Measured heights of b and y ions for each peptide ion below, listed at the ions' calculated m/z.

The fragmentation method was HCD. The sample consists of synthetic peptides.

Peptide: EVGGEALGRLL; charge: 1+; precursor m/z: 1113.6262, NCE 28
458.309 / 6 y4 | 543.241 / 16 b6 | 571.393 / 11 y5 |
642.430 / 100 y6 | 656.325 / 11 b7 | 828.494 / 6 y8 |
869.448 / 68 b9 | 885.515 / 32 y9 | 982.532 / 52 b10 |
984.584 / 91 y10

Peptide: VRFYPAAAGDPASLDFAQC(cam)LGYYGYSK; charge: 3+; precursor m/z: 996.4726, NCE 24
147.113 / 9 y1 | 234.145 / 43 y2 | 397.208 / 18 y3 |
454.230 / 72 y4 | 524.764 / 18 b10++ | 555.750 / 5 y9++ |
573.291 / 16 b11++ | 608.809 / 19 b12++ | 617.293 / 66 y5 |
619.779 / 11 y10++ | 652.325 / 20 b13++ | 655.298 / 4 y11++ |
708.867 / 5 b14++ | 728.832 / 8 y12++ | 766.381 / 17 b15++ |
780.356 / 29 y6 | 837.378 / 100 y7 | 839.915 / 22 b16++ |
875.433 / 24 b17++ | 939.463 / 17 b18++ | 950.462 / 42 y8 |
970.448 / 17 y17++ | 1019.478 / 15 b19++ | 1048.521 / 70 b10 |
1076.020 / 6 b20++ | 1104.531 / 12 b21++ | 1110.492 / 55 y9 |
1216.611 / 18 b12 | 1238.551 / 38 y10 | 1303.643 / 11 b13 |
1309.588 / 32 y11 | 1416.727 / 6 b14 | 1456.657 / 17 y12 |
1531.754 / 8 b15 | 1571.683 / 24 y13 | 1749.859 / 8 b17

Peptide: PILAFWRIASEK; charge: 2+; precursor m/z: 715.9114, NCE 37
147.113 / 15 y1 | 211.144 / 100 b2 | 276.155 / 4 y2 |
324.228 / 32 b3 | 363.187 / 10 y3 | 395.265 / 12 b4 |
434.225 / 6 y4 | 442.761 / 1 b7++ | 499.303 / 1 b8++ |
518.782 / 3 y8++ | 542.334 / 2 b5 | 547.309 / 5 y5 |
554.301 / 4 y9++ | 610.843 / 10 y10++ | 667.385 / 5 y11++ |
703.410 / 8 y6 | 884.514 / 6 b7 | 889.489 / 26 y7 |
997.598 / 2 b8 | 1036.557 / 39 y8 | 1068.635 / 4 b9 |
1107.595 / 60 y9 | 1155.667 / 3 b10 | 1220.679 / 86 y10 |
1284.710 / 4 b11 | 1333.763 / 14 y11

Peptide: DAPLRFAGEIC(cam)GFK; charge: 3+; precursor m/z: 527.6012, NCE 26
147.113 / 1 y1 | 187.071 / 11 b2 | 256.120 / 1 y4++ |
277.158 / 1 b5++ | 284.124 / 1 b3 | 294.181 / 1 y2 |
312.662 / 2 y5++ | 350.692 / 1 b6++ | 351.203 / 2 y3 |
386.211 / 4 b7++ | 405.694 / 1 y7++ | 441.213 / 1 y8++ |
479.243 / 1 b9++ | 511.233 / 5 y4 | 553.309 / 1 b5 |
592.798 / 4 y10++ | 624.317 / 5 y5 | 649.340 / 12 y11++ |
697.866 / 100 y12++ | 700.378 / 1 b6 | 733.385 / 1 y13++ |
753.360 / 1 y6 | 771.415 / 3 b7 | 810.381 / 6 y7 |
881.419 / 1 y8 | 957.479 / 1 b9 | 1028.487 / 1 y9

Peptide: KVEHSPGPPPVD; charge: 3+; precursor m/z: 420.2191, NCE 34
134.045 / 20 y1 | 228.171 / 1 b2 | 233.113 / 2 y2 |
247.640 / 1 b4++ | 291.156 / 1 b5++ | 330.166 / 1 y3 |
339.682 / 2 b6++ | 357.213 / 1 b3 | 368.193 / 71 b7++ |
416.719 / 100 b8++ | 427.219 / 1 y4 | 465.246 / 45 b9++ |
494.272 / 1 b4 | 513.772 / 5 b10++ | 524.271 / 1 y5 |
563.306 / 1 b11++ | 581.304 / 1 b5 | 678.346 / 1 y7 |
678.357 / 1 b6 | 735.378 / 3 b7 | 832.431 / 2 b8 |
929.484 / 1 b9

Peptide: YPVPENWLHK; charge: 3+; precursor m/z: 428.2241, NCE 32
147.113 / 11 y1 | 199.132 / 1 y3++ | 261.123 / 16 b2 |
284.172 / 28 y2 | 292.171 / 2 y4++ | 349.193 / 1 y5++ |
360.192 / 9 b3 | 397.256 / 16 y3 | 413.714 / 1 y6++ |
457.245 / 5 b4 | 462.240 / 100 y7++ | 511.775 / 5 y8++ |
560.301 / 1 y9++ | 583.335 / 13 y4 | 586.287 / 3 b5 |
697.378 / 17 y5 | 700.330 / 2 b6 | 826.421 / 13 y6 |
923.473 / 65 y7 | 1022.542 / 2 y8

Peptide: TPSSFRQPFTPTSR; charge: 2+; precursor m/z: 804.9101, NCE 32
175.119 / 3 y1 | 199.108 / 1 b2 | 460.251 / 2 y4 |
561.299 / 1 y5 | 662.344 / 1 y11++ | 676.341 / 1 b6 |
705.860 / 1 y12++ | 754.386 / 2 y13++ | 805.420 / 100 y7 |
933.479 / 5 y8 | 1048.521 / 1 b9 | 1149.569 / 2 b10

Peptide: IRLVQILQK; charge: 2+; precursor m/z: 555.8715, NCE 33
147.113 / 34 y1 | 270.192 / 4 b2 | 275.171 / 23 y2 |
305.705 / 19 b5++ | 362.247 / 11 b6++ | 383.277 / 3 b3 |
388.255 / 17 y3 | 418.789 / 6 b7++ | 482.345 / 10 b4 |
482.819 / 2 b8++ | 499.329 / 1 y8++ | 501.340 / 5 y4 |
610.404 / 65 b5 | 629.398 / 4 y5 | 723.488 / 100 b6 |
728.466 / 3 y6 | 836.572 / 99 b7 | 841.551 / 7 y7 |
964.630 / 43 b8

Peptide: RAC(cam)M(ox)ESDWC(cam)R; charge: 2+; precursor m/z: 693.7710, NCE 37
175.119 / 33 y1 | 228.146 / 2 b2 | 335.150 / 6 y2 |
388.176 / 4 b3 | 521.229 / 100 y3 | 636.256 / 7 y4 |
664.254 / 2 b5 | 723.288 / 14 y5 | 852.331 / 8 y6 |
866.313 / 20 b7 | 1052.392 / 1 b8

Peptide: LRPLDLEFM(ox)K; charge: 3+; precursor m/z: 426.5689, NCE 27
147.113 / 21 y1 | 221.112 / 2 y3++ | 270.192 / 19 b2 |
294.148 / 11 y2 | 298.182 / 13 b5++ | 342.175 / 9 y5++ |
354.724 / 6 b6++ | 419.245 / 9 b7++ | 441.217 / 55 y3 |
480.329 / 12 b4 | 492.779 / 2 b8++ | 504.757 / 3 y8++ |
566.297 / 3 b9++ | 570.259 / 45 y4 | 582.808 / 8 y9++ |
595.356 / 100 b5 | 683.343 / 14 y5 | 708.440 / 24 b6 |
798.370 / 5 y6 | 837.483 / 3 b7

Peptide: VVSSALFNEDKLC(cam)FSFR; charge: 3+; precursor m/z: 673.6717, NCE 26
175.119 / 1 y1 | 199.144 / 20 b2 | 286.176 / 2 b3 |
322.187 / 1 y2 | 358.663 / 1 y5++ | 373.208 / 1 b4 |
409.219 / 2 y3 | 444.245 / 1 b5 | 479.252 / 1 y7++ |
536.766 / 1 y8++ | 556.288 / 2 y4 | 557.329 / 1 b6 |
601.287 / 1 y9++ | 658.309 / 5 y10++ | 704.398 / 1 b7 |
716.318 / 4 y5 | 731.843 / 11 y11++ | 788.385 / 10 y12++ |
823.903 / 8 y13++ | 829.403 / 3 y6 | 867.419 / 10 y14++ |
910.935 / 100 y15++ | 957.497 / 2 y7 | 960.470 / 9 y16++ |
1072.524 / 2 y8 | 1201.567 / 1 y9 | 1315.610 / 2 y10 |
1462.678 / 2 y11